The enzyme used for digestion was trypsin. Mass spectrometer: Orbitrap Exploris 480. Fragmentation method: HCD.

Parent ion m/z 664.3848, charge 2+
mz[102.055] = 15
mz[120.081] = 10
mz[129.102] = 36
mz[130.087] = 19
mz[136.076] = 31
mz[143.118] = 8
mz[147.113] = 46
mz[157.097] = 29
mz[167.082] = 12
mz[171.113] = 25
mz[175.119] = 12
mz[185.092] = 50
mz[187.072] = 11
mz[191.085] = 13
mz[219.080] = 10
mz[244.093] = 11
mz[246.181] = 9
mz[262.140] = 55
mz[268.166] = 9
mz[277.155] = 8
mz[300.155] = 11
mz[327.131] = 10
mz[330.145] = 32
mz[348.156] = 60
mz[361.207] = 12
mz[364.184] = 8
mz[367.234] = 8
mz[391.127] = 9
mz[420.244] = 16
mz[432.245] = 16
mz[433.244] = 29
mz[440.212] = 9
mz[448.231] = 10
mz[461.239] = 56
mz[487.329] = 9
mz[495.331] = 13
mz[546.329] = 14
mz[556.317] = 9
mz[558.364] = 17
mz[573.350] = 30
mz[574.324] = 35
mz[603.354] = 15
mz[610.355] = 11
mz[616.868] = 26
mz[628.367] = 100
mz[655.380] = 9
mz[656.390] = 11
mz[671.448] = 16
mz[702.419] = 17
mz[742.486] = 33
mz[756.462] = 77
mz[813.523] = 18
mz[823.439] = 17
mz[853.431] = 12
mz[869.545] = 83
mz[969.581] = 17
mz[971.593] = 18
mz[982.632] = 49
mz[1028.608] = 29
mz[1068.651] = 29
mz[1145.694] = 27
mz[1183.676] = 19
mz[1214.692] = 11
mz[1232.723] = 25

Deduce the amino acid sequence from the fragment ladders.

The precursor's neutral mass is 1326.755 Da, given m/z 664.3848 and charge 2+.

y-ion ladder, read starting at the C-terminus, from H2O plus a proton (19.018):
y1 147.113: +128.095 = K
y2 246.181: +99.068 = V
y? 487.329: +241.148 = a gap, perhaps L/I + Q
y? 558.364: +71.035 = A
y? 671.448: +113.084 = L/I
y? 742.486: +71.038 = A
y? 813.523: +71.037 = A
y? 971.593: +158.070 = a gap, perhaps A + S, or G + T
y? 1028.608: +57.015 = G
y? 1214.692: +186.084 = a gap, perhaps W, or A + D, or E + G, or S + V
Difference between MH+ and the last y ion: 113.07 = L/I

Reading the b ions from the N-terminus, with a proton (1.007) as the start:
b2 171.113: +170.106 = a gap, perhaps A + V, or G + L/I
b3 300.155: +129.042 = E

Joining the ladders at b 171.113 and y 1214.692: 57.04 = G

From these steps alone: LGEG<158.070>AALA<241.148>VK. Each L may be isoleucine.

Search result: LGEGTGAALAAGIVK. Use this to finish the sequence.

Gap 158.070 -> TG (158.069)
Gap 241.148 -> AGI (241.143)
Total: 1326.751 Da calculated, 1326.755 Da from the precursor.

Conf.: 0.99
Explained peaks: {"102.055": "imm. E", "129.102": "y1-H2O", "130.087": "y1-NH3", "143.118": "a2", "147.113": "y1", "171.113": "b2", "244.093": "int(GEG)", "246.181": "y2", "300.155": "b3", "440.212": "b5-H2O", "487.329": "y5", "558.364": "y6", "655.380": "precursor-H2O++", "671.448": "y7", "742.486": "y8", "813.523": "y9", "823.439": "b10-H2O", "971.593": "y11", "1028.608": "y12", "1214.692": "y14"}